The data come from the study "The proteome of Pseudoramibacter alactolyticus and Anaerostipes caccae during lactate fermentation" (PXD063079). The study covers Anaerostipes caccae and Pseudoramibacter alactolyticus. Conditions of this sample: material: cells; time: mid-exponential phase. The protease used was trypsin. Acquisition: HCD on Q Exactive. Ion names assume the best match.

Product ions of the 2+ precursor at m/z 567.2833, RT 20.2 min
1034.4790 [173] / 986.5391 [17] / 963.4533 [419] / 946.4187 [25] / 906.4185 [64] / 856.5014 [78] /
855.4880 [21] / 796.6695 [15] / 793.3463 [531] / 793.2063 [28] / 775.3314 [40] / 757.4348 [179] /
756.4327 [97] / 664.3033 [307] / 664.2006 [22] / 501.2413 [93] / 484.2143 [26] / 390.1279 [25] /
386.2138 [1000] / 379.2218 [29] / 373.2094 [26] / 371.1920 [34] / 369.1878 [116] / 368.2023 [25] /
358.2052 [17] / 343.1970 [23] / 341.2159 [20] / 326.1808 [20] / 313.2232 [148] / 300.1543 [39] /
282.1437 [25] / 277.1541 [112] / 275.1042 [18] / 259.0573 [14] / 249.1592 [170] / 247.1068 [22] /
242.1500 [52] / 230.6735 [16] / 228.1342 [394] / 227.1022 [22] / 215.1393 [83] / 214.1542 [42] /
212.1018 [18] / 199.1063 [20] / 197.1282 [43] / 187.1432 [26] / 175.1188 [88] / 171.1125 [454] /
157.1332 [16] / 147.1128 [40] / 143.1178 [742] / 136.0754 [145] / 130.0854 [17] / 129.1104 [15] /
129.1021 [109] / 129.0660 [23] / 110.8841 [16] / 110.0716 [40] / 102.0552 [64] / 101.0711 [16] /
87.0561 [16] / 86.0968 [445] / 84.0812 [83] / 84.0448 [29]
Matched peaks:
* 386.2138 = y3
* 143.1178 = a2
* 793.3463 = y6
* 171.1125 = b2
* 86.0968 = imm(L/I)
* 963.4533 = y8
* 228.1342 = b3
* 664.3033 = y5
* 1034.4790 = y9
* 313.2232 = a4
* 136.0754 = imm(Y)
* 369.1878 = y3-17
* 501.2413 = y4
* 175.1188 = y1
* 102.0552 = imm(E)
* 242.1500 = int(AGI)
* 775.3314 = y6-18
* 300.1543 = int(GIE)
* 371.1920 = int(AGIE)
* 84.0448 = imm(E-18)
* 484.2143 = y4-17
* 368.2023 = y3-18
* 946.4187 = y8-17
* 282.1437 = int(GIE-18)
* 129.0660 = int(AG)
* 341.2159 = b4
* 212.1018 = int(PN)
* 87.0561 = imm(N)
* 101.0711 = int(AG-28)
What it could be:
1) VAGIEYDPNR - 0.99
Modifications: none; Elemental formula: C49H76N14O17; Calculated mass: 1132.5513 Da; Error: +0.7 ppm; Cleavages seen: 8 of 9; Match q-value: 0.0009; Taxon: Pseudoramibacter alactolyticus; Observed mass: 1132.552 Da; Order not shown by the fragments: P8-N9